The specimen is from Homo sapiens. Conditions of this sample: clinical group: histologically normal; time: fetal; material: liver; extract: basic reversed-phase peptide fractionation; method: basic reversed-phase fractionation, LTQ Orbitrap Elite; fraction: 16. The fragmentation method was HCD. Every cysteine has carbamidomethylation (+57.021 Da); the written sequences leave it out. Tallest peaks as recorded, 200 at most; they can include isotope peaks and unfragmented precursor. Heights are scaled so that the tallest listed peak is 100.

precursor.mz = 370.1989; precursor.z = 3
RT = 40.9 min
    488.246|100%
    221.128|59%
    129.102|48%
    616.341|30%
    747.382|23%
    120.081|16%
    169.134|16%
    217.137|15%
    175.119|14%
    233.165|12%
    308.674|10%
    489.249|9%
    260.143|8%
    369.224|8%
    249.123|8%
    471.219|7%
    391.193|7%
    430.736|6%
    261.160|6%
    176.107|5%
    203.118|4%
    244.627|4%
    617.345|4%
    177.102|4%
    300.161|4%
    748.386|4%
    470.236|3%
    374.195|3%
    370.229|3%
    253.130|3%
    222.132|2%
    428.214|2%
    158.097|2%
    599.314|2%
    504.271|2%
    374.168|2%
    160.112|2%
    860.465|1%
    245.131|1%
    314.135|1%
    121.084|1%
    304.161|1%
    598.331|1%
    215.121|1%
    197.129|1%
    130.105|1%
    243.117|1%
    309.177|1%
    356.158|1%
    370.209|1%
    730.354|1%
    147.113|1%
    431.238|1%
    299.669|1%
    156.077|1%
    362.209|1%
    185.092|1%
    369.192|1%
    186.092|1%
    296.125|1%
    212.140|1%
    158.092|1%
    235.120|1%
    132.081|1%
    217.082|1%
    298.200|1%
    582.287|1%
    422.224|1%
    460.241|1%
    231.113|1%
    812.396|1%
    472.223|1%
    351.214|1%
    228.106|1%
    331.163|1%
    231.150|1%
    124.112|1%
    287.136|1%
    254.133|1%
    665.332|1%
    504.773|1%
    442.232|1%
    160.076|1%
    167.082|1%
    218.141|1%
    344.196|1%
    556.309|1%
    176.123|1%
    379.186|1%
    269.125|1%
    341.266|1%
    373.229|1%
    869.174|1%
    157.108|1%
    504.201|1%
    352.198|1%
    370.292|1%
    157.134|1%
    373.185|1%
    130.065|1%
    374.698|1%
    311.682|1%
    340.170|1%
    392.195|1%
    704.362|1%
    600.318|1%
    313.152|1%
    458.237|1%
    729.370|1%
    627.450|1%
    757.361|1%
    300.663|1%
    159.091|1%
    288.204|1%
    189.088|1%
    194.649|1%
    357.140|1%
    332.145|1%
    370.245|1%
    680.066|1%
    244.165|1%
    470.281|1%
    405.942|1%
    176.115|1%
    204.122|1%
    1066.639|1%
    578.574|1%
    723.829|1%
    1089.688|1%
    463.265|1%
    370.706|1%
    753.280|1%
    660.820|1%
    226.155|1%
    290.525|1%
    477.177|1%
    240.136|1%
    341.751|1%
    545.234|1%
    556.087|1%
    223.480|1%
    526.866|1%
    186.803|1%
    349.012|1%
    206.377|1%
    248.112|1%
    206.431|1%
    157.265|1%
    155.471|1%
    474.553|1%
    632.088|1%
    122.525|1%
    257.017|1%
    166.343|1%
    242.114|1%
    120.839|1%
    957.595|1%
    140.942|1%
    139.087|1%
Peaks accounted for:
imm F: 120.081
imm F iso1: 121.084
y1-H2O: 157.108
y1-NH3: 158.092
int. PS-H2O: 167.082
y1: 175.119
y1 iso1: 176.123
int. PS: 185.092
int. SE-CO: 189.088
int. SE: 217.082
int. LM-CO: 217.137
int. LM-CO iso1: 218.141
a2: 221.128
a2 iso1: 222.132
int. KP: 226.155
b2-H2O: 231.113
int. FL-CO: 233.165
y4 2+: 244.627
int. LM: 245.131
b2: 249.123
int. MK: 260.143
int. FL: 261.160
y2-NH3: 287.136
int. PSE-H2O: 296.125
y5-H2O 2+: 299.669
y5-NH3 2+: 300.161
y5-NH3 2+ iso1: 300.663
y2: 304.161
y5 2+: 308.674
y5 2+ iso1: 309.177
int. PSE: 314.135
b3-H2O: 344.196
b3: 362.209
y3-H2O: 373.185
int. LMK: 373.229
y3-NH3: 374.168
y6 2+: 374.195
y6 2+ iso1: 374.698
y3: 391.193
y3 iso1: 392.195
y7-NH3 2+: 422.224
y7 2+: 430.736
y7 2+ iso1: 431.238
int. KPSE: 442.232
y4-H2O: 470.236
int. LMKP: 470.281
y4-NH3: 471.219
y4-NH3 iso1: 472.223
y4: 488.246
y4 iso1: 489.249
y8 2+: 504.271
y8 2+ iso1: 504.773
y5-H2O: 598.331
y5-NH3: 599.314
y5-NH3 iso1: 600.318
y5: 616.341
y5 iso1: 617.345
y6-H2O: 729.370
y6-NH3: 730.354
y6: 747.382
y6 iso1: 748.386
y7: 860.465
Leading candidate: TFLMKPSER
Confidence in the match: 99%
Competing matches: none
PTMs: none; Molecular formula: C49H81N13O14S; Monoisotopic mass: 1107.5747 Da; Intensity explained: 74%; Protein: Methylmalonate-semialdehyde/malonate-semialdehyde dehydrogenase [acylating], mitochondrial (ALDH6A1, Q02252); Species: Homo sapiens; Neutral mass: 1107.575 Da; Residues the ladder does not order: none